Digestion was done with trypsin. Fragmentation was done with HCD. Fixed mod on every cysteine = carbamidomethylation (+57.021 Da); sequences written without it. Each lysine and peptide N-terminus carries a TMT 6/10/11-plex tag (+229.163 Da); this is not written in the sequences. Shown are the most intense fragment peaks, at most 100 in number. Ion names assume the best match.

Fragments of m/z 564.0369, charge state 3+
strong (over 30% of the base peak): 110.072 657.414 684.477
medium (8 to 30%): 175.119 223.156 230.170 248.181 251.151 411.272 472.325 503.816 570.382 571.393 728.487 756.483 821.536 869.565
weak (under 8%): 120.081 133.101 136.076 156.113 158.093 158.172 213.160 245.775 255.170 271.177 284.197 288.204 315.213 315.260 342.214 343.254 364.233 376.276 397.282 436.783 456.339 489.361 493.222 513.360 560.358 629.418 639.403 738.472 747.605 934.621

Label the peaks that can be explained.
175.119 = y1 +R; 288.204 = y2 +L; 472.325 = y4 +LA; 571.393 = y5 +V; 684.477 = y6 +L; 821.536 = y7 +H; 411.272 = y7++; 934.621 = y8 +L; 343.254 = b1 +I; 456.339 = b2 +L; 513.360 = b3 +G; 570.382 = b4 +G; 657.414 = b5 +S; 756.483 = b6 +V; 869.565 = b7 +L; 503.816 = b8++ +H; 560.358 = b9++ +L; 158.093 = y1-NH3; 271.177 = y2-NH3; 342.214 = y3-NH3; 639.403 = b5-H2O; 738.472 = b6-H2O; 315.260 = a1; 629.418 = a5; 728.487 = a6; 213.160 = internal VL; 223.156 = internal LH-CO; 251.151 = internal LH; 284.197 = internal VLA; 364.233 = internal LHL; 397.282 = internal LVLA; 110.072 = imm H; 230.170 = whole tag

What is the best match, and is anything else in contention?
ILGGSVLHLVLALR
Conf.: high, 99%

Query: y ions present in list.
y1, y2, y4, y5, y6, y7 and y8.